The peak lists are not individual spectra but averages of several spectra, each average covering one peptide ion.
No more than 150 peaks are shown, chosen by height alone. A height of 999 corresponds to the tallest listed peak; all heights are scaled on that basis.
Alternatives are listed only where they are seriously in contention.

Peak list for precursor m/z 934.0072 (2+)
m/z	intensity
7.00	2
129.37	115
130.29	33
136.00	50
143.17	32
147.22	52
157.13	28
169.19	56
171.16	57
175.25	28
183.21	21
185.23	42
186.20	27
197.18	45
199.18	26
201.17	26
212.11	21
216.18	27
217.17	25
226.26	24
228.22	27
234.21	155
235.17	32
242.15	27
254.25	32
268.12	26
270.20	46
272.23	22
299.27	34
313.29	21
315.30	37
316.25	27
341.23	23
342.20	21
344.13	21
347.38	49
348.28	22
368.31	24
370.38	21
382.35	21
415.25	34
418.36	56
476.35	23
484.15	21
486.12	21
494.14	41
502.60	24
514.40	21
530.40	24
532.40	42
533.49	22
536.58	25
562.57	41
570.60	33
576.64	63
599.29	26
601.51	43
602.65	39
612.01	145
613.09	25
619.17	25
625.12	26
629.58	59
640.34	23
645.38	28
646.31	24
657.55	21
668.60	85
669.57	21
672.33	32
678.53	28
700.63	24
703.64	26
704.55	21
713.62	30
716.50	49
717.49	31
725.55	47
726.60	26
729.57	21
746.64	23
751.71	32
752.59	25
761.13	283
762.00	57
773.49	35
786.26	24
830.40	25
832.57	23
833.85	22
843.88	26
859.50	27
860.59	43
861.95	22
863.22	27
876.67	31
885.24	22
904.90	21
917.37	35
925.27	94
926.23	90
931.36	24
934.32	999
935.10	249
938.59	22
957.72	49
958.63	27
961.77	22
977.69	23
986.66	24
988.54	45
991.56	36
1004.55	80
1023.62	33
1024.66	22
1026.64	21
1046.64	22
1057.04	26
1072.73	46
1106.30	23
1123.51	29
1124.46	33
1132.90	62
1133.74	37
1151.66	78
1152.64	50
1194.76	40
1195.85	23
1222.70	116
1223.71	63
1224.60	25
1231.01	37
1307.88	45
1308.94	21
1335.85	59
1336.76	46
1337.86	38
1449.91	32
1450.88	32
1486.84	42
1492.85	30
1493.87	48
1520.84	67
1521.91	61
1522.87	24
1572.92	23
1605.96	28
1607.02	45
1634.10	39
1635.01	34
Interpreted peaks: y1 at 147.22, y2 at 234.21, y3 at 347.38, y4 at 418.36, y5 at 532.40, y6 at 645.38, y15 at 1450.88, b2 at 254.25, b4 at 530.40, b5 at 629.58, b7 at 773.49, b8 at 860.59, b10 at 1004.55, b12 at 1222.70, b12^2+ at 612.01, b13 at 1335.85, b13^2+ at 668.60, b14 at 1449.91, b15 at 1520.84, b15^2+ at 761.13, y2-H2O at 216.18, y5-H2O at 514.40, b10-H2O at 986.66, a1 at 129.37, a2 at 226.26, a5 at 601.51, a8 at 832.57, parent-H2O^2+ at 925.27, Y immonium at 136.00, b12 M+1 at 1223.71, b13 M+1 at 1336.76, b15 M+1 at 1521.91
Possible identities:
1) RPYLVSGSSGFALNAISK (secure, 99%)
Modifications: none; Calculated monoisotopic mass: 1865.9999 Da; Intensity explained: 30%; Bond coverage: 13 of 17

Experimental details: Sampled organism(s): Zea mays. Fragmentation | HCD. Fragment masses are of low resolution, good to about 0.5 m/z.